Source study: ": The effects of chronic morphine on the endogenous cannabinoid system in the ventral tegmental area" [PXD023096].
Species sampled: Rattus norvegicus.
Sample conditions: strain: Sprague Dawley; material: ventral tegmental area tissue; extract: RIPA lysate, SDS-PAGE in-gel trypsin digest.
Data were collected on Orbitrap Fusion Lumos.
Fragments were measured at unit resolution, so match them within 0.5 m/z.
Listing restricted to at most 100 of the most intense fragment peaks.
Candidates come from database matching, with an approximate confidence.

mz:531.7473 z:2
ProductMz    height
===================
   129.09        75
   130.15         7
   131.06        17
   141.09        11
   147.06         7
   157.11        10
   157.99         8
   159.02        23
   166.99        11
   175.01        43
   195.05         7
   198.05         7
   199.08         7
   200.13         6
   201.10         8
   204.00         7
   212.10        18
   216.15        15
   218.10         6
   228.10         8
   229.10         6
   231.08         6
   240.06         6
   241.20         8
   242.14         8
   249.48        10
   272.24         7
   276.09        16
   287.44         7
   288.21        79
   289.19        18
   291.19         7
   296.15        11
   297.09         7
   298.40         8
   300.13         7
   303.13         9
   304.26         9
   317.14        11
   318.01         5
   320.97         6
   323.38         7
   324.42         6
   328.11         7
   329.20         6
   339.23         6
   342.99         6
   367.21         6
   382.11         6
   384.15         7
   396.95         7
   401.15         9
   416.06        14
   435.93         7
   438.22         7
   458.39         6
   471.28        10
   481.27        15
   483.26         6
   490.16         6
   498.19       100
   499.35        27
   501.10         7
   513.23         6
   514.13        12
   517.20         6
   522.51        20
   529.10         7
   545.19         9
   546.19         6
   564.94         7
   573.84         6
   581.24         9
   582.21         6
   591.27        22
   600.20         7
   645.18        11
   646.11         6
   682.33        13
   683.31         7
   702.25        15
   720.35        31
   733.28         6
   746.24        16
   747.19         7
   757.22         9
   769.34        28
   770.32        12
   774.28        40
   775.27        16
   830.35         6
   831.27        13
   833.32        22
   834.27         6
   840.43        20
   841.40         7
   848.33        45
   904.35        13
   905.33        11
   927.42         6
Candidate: ASASTM[Oxidation]PPER (confident)
Molecular formula: C42H71N13O17S
Calculated monoisotopic mass: 1061.4812 Da
Precursor error: -1.0 ppm
Bond coverage: 7 of 9
Neutral mass: 1061.480 Da
Fragment ions: a2 131.06, b2-18 141.09, y1-18 157.11, b2 159.02, y1 175.01, b3-18 212.10, b4 317.14, y3-17 384.15, y3 401.15, y4 498.19, y4 isotope 499.35, y5 645.18, y5 isotope 646.11, y6 746.24, y6 isotope 747.19, y7 833.32, y7 isotope 834.27, y8 904.35